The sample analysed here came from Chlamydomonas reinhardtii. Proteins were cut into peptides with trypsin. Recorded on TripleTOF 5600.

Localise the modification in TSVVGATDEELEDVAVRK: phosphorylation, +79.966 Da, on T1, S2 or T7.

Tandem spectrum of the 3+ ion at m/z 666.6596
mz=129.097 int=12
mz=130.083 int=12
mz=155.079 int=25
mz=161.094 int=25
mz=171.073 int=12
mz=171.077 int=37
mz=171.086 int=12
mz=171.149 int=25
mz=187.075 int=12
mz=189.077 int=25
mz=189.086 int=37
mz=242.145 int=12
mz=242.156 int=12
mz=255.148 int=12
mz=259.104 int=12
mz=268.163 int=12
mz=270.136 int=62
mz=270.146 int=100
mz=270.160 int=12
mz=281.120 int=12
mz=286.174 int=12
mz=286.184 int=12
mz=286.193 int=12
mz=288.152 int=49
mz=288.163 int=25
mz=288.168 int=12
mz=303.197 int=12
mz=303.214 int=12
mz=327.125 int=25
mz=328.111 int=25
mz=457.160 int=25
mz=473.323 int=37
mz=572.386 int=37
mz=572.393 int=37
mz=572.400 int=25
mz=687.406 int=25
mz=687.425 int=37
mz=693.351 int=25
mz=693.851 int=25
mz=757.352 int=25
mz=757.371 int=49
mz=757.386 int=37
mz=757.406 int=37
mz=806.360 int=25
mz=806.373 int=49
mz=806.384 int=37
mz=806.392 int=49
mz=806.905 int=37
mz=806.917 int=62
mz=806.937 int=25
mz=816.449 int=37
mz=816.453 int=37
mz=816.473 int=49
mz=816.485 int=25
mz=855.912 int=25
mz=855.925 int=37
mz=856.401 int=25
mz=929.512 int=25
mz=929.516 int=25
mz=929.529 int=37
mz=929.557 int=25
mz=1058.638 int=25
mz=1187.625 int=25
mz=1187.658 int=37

Site: T7. Peptide: TSVVGAT[+79.9663]DEELEDVAVRK. When tested against b2 at 189.086, b3 at 288.152 and y14++ at 806.373, the placement at T7 holds and the placement at S2 does not. With the modification on T7 there is a fit to b2 at 189.086, b3 at 288.152 and y14++ at 806.373; with it on T1 there is not.

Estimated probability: 99%
Peak assignments:
303.21: y2
473.32: y4
572.39: y5
687.41: y6
816.45: y7
929.53: y8
1187.63: y10
806.37: y14++
855.91: y15++
189.09: b2
288.15: b3
286.18: y2-NH3
693.35: y12-H3PO4++
757.37: y14-H3PO4++
806.92: y15-H3PO4++
171.08: b2-H2O
270.15: b3-H2O
161.09: a2
268.16: int SVV-H2O
286.17: int SVV
693.85: y12-H3PO4++ iso1